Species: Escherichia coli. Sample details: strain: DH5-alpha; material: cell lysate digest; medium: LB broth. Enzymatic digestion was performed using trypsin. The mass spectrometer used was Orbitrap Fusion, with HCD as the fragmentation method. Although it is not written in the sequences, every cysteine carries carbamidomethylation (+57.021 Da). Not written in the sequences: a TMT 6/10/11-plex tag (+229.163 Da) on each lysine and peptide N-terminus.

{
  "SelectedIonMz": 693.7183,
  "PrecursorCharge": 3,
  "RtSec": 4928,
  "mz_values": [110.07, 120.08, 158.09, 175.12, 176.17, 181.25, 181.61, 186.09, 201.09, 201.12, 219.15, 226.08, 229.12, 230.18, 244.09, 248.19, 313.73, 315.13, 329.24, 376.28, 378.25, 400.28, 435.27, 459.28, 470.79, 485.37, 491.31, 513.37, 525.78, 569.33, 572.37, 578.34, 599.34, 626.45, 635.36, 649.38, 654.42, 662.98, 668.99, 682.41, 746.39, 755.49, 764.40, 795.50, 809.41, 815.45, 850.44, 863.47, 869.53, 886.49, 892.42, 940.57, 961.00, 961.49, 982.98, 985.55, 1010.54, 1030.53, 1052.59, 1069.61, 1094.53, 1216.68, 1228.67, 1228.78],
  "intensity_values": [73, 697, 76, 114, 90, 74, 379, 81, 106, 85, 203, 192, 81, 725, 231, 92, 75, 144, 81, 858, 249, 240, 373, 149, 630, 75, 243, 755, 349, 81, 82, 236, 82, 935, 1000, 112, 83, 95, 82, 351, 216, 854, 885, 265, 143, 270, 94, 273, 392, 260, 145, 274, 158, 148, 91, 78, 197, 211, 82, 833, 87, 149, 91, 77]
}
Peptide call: VALIENAEFVEGSDK
Estimated probability: 0.99
Mods: only the fixed ones | Formula: C87[13C]8H153N19[15N]2O30 | Calculated monoisotopic mass: 2078.1301 Da | Backbone bonds with an ion: 14 of 14 | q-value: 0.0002 | From protein: Methionine--tRNA ligase (metG, Q8X7E7) | Protein's organism: Escherichia coli | Neutral mass: 2078.133 Da
Fragment annotation: {"120.08": "immonium F", "158.09": "NA-CO internal", "186.09": "NA internal", "201.09": "AE internal", "201.12": "VE-CO internal", "226.08": "EN-H2O internal", "229.12": "VE internal", "244.09": "EN internal", "315.13": "ENA internal", "329.24": "b1", "376.28": "y1", "400.28": "b2", "485.37": "a3", "491.31": "y2", "513.37": "b3", "578.34": "y3", "626.45": "b4", "635.36": "y4", "746.39": "y5-H2O", "755.49": "b5", "764.40": "y5", "863.47": "y6", "869.53": "b6", "940.57": "b7", "1010.54": "y7", "1052.59": "b8-NH3", "1069.61": "b8", "1216.68": "b9"}